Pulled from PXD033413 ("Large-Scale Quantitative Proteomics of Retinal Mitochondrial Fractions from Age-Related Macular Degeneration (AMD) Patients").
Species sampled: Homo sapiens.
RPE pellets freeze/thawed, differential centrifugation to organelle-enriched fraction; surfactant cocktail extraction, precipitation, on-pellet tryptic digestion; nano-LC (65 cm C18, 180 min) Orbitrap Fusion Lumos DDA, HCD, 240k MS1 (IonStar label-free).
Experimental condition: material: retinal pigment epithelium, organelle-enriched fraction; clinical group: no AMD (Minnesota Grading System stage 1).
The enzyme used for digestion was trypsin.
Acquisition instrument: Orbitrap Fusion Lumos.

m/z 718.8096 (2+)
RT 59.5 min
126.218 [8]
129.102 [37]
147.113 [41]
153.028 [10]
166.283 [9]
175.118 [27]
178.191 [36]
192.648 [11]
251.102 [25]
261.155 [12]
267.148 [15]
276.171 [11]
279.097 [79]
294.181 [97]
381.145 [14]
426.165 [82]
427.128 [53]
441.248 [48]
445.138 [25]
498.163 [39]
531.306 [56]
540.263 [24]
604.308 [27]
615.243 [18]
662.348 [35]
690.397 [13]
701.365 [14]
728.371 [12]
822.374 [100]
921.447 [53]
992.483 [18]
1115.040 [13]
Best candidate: [Gln->pyro-Glu]-QMDSAVC[Carbamidomethyl]MPMKR
How sure: 99%
Modifications: cyclisation to pyroglutamate on the N-terminus and carbamidomethylation on C7 | Calculated mass: 1435.6080 Da | Precursor mass error: -2.4 ppm | Backbone bonds with an ion: 7 of 11 | Taxon: Homo sapiens | Stretches of unproven order: Q1-D3, P9-K11
Peak assignments:
y6 822.37
y4 531.31
b4-H2O 427.13
y7 921.45
b5-H2O 498.16
y5 662.35
y1 175.12
b4 445.14
y9(2+) 540.26
y8 992.48
b6 615.24